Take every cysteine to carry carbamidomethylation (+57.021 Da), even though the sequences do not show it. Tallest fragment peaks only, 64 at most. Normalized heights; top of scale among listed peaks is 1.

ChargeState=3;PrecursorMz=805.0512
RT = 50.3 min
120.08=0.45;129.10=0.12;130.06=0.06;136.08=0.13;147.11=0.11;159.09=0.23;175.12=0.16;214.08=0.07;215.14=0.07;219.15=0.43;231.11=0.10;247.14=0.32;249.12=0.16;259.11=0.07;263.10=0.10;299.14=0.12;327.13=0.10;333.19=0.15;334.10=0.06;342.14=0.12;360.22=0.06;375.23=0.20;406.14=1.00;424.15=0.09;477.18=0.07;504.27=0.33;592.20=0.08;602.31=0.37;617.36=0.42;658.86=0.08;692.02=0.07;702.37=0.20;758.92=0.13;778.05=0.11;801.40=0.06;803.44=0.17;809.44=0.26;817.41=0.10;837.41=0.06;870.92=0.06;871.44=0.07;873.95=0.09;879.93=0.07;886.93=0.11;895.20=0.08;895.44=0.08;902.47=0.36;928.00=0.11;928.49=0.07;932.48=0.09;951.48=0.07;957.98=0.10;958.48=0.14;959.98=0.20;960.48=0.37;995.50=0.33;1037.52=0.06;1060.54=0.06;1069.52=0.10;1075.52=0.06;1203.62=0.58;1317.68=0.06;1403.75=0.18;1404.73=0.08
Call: EFM[Oxidation]ADGETISLPGNREGFLWK
Assignment confidence: confident
Next best: nothing close
Mods: oxidation on M3; Formula: C108H161N27O34S; Share of listed intensity explained: 56%; From protein: Arf-GAP with dual PH domain-containing protein 2 (ADAP2, Q9NPF8); Residues: 121-141; Residues whose order the peaks leave open: E1-M3, P12-L19
Ion assignments:
- 120.08: imm(F)
- 129.10: y1-18
- 147.11: y1
- 159.09: imm(W)
- 215.14: internal-TI
- 249.12: a2
- 259.11: b2-18
- 333.19: y2
- 334.10: internal-M[Oxidation]AD
- 406.14: b3-18
- 424.15: b3
- 477.18: b4-18
- 592.20: b5-18
- 602.31: y10^2
- 658.86: y11^2
- 702.37: y12^2
- 758.92: y13^2
- 809.44: y14^2
- 873.95: y15^2
- 902.47: y16^2
- 951.48: y17-17^2
- 959.98: y17^2
- 960.48: y17^2 isotope
- 995.50: y18^2
- 1203.62: y10
- 1403.75: y12

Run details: Organism of origin: Homo sapiens. The digestion used trypsin. Frag. method: HCD.